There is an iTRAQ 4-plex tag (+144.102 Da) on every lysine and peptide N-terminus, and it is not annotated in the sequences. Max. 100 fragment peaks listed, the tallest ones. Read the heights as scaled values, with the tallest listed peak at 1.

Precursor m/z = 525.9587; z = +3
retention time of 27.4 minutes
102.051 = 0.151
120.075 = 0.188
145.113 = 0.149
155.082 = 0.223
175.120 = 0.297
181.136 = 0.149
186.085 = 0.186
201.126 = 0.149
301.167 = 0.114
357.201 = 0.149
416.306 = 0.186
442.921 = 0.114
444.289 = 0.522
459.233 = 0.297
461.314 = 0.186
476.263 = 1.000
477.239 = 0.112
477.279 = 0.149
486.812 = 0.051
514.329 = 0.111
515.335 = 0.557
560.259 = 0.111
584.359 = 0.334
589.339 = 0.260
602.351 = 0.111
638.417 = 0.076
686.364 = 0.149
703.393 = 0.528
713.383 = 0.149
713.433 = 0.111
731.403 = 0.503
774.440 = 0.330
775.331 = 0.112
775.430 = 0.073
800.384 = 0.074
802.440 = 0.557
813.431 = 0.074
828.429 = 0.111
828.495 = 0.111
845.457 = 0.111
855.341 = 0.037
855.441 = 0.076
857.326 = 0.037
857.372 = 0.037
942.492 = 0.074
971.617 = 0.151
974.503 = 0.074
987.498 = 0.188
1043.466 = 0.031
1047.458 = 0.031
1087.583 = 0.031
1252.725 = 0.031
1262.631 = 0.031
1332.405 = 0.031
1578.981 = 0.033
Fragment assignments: 175.120 = y1 | 476.263 = y4 | 589.339 = y5 | 703.393 = y6 | 774.440 = y7 | 845.457 = y8 | 974.503 = y9 | 444.289 = b3 | 515.335 = b4 | 602.351 = b5 | 731.403 = b6 | 802.440 = b7 | 987.498 = b9 | 459.233 = y4-NH3 | 686.364 = y6-NH3 | 828.429 = y8-NH3 | 584.359 = b5-H2O | 713.383 = b6-H2O | 855.441 = b8-H2O | 416.306 = a3 | 155.082 = internal PG | 186.085 = internal AN | 201.126 = internal SL | 775.430 = y7 iso1
Proposed peptide: VSLASEAANLPGFR
Estimated probability: 99%
PTMs: only the fixed ones; Molecular formula: C67[13C]3H114N19[15N]O21; Calculated monoisotopic mass: 1574.8538 Da; Precursor error: +0.3 ppm; Matched intensity: 71%; Cleavages seen: 9 of 13; Species: Corchorus olitorius; Neutral mass: 1574.854 Da

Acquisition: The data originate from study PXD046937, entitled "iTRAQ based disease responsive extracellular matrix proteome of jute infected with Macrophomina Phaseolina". The sample was sourced from Corchorus olitorius. Conditions of this sample: run type: fraction series; material: seedling extracellular matrix; extract: CaCl2-extracted cell wall proteins; itraq mix: uninfected control (114), Macrophomina phaseolina infected 24 h (115), 48 h (116), 96 h (117); fraction: SCX fraction 6. Protease for the digest: trypsin. Measured on TripleTOF 6600.